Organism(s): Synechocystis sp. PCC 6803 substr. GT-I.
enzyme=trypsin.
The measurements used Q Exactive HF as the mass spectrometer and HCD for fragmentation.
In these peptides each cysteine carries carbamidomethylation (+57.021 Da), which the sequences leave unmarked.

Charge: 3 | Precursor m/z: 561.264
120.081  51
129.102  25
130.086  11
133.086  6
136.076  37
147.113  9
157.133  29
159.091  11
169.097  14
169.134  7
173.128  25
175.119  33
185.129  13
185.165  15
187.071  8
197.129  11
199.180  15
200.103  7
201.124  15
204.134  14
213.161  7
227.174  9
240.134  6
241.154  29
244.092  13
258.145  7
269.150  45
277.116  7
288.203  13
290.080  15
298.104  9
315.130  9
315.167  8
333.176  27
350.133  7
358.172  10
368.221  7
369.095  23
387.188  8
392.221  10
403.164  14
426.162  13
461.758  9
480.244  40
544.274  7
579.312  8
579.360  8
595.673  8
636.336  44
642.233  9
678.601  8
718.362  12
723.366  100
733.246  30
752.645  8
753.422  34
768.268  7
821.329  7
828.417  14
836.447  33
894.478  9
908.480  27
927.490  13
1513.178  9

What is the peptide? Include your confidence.
EADQCEILSGVFEGK (almost certain)

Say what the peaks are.
147.11: y1, 204.13: y2, 333.18: y3, 480.24: y4, 579.31: y5, 636.34: y6, 723.37: y7, 836.45: y8, 733.25: b6, 129.10: y1-H2O, 130.09: y1-NH3, 315.17: y3-H2O, 298.10: b3-H2O, 426.16: b4-H2O, 240.13: internal LSG-H2O, 258.15: internal LSG, 315.13: internal ADQ, 403.16: internal CEI, 120.08: immonium F

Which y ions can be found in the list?
y1, y2, y3, y4, y5, y6, y7 and y8.

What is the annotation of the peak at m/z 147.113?
Ion y1 is the peak at m/z 147.113: the last residue (K), charge 1+.